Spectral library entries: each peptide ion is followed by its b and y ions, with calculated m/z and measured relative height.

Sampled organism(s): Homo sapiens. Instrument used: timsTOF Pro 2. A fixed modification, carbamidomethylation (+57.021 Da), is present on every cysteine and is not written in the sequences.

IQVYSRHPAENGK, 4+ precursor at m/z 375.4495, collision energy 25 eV
308.158=93 = y6++;
318.177=40 = y3+;
442.741=6 = b7++;
447.220=37 = y4+;
498.254=55 = y9++;
518.257=60 = y5+;
579.786=93 = y10++;
591.307=31 = b10++;
591.314=47 = b5+;
615.310=57 = y6+;
629.320=100 = y11++;
648.328=64 = b11++

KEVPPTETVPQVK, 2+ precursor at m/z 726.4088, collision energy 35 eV
258.145=100 = b2+;
357.213=94 = b3+;
454.266=50 = b4+;
471.293=58 = y4+;
551.319=69 = b5+;
652.366=6 = b6+;
671.409=59 = y6+;
882.457=53 = b8+;
981.525=62 = b9+;
998.552=32 = y9+;
1095.604=78 = y10+;
1194.673=39 = y11+;
1305.705=16 = b12+

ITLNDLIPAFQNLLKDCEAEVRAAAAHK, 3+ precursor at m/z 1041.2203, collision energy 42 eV
328.223=63 = b3+;
442.266=12 = b4+;
512.288=49 = y10++;
557.293=52 = b5+;
670.377=35 = b6+;
714.338=86 = y13++;
783.461=20 = b7+;
891.470=100 = y16++;
952.532=48 = y9+;
985.524=39 = b17++;
1050.046=27 = b18++;
1098.619=44 = b10+;
1121.573=30 = y20++;
1170.100=42 = y21++;
1226.642=31 = y22++;
1283.184=30 = y23++;
1340.697=71 = y24++;
1340.721=43 = b12+;
1454.261=39 = y26++

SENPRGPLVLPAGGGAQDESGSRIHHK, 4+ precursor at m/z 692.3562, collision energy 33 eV
475.756=60 = b9++;
739.858=30 = y14++;
803.888=57 = y16++;
852.414=100 = y17++;
1050.544=31 = y9+;
1063.589=17 = b10+

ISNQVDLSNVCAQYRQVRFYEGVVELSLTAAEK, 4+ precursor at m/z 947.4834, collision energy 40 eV
260.142=59 = y5++;
418.230=67 = y4+;
443.225=90 = b4+;
481.264=71 = y9++;
519.277=57 = y5+;
542.293=79 = b5+;
632.361=57 = y6+;
657.320=67 = b6+;
719.393=61 = y7+;
770.404=55 = b7+;
832.477=69 = y8+;
961.520=59 = y9+;
988.486=63 = b17++;
1060.589=56 = y10+;
1070.548=36 = b10+;
1314.635=66 = b22++;
1465.745=100 = y25++

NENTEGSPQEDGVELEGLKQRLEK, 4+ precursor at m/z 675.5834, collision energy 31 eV
244.093=21 = b2+;
358.136=29 = b3+;
401.251=31 = y6++;
459.183=23 = b4+;
550.825=24 = y9++;
588.226=23 = b5+;
607.367=5 = y10++;
645.247=42 = b6+;
671.888=100 = y11++;
673.399=25 = y5+;
721.422=24 = y12++;
732.279=62 = b7+;
749.933=53 = y13++;
801.494=15 = y6+;
807.446=50 = y14++;
829.332=12 = b8+;
871.968=57 = y15++;
914.578=20 = y7+;
935.997=43 = y16++;
957.391=21 = b9+;
971.600=24 = y8+;
984.523=29 = y17++;
1028.039=22 = y18++;
1056.550=19 = y19++;
1100.642=6 = y9+;
1121.072=20 = y20++;
1258.482=14 = b12+;
1342.769=7 = y11+